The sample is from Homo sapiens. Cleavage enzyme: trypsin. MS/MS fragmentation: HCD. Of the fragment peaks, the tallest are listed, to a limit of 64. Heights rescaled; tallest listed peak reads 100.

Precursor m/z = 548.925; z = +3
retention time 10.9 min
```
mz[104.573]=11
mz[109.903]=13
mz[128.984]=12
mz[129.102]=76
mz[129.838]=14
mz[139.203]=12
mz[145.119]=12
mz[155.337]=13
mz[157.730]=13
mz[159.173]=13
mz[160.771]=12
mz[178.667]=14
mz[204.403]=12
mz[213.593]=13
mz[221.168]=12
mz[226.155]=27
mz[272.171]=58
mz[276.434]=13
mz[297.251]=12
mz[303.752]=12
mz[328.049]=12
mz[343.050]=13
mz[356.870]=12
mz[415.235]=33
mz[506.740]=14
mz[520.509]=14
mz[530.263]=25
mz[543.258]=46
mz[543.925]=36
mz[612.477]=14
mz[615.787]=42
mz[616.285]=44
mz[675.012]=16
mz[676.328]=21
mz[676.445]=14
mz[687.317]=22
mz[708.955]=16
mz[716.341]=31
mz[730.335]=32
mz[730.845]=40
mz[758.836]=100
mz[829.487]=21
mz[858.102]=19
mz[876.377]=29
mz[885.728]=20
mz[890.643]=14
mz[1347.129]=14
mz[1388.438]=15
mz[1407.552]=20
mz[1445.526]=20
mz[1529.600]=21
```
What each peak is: 272.171 [y2 +PR]; 530.263 [y4 +EE]; 716.341 [y6 +GE]; 876.377 [y7 +C[Carbamidomethyl]]; 615.787 [y10^2 +PKE]; 730.335 [y13^2 +TGA]; 758.836 [y14^2 +G]; 415.235 [b5]; 687.317 [b13^2]; 543.258 [p-17^3]; 616.285 [y10^2 isotope]
ID: KGTGAPKEC[Carbamidomethyl]GEEEPR
Confidence: probable
Close rivals: none
PTMs: carbamidomethylation on C9
Calculated monoisotopic mass: 1643.7573 Da
Intensity explained: 40%
Cleavages seen: 7 of 14
From protein: Sarcospan (SSPN, Q14714)
Location: 31-45
Protein's organism: Homo sapiens
Neutral mass: 1643.753 Da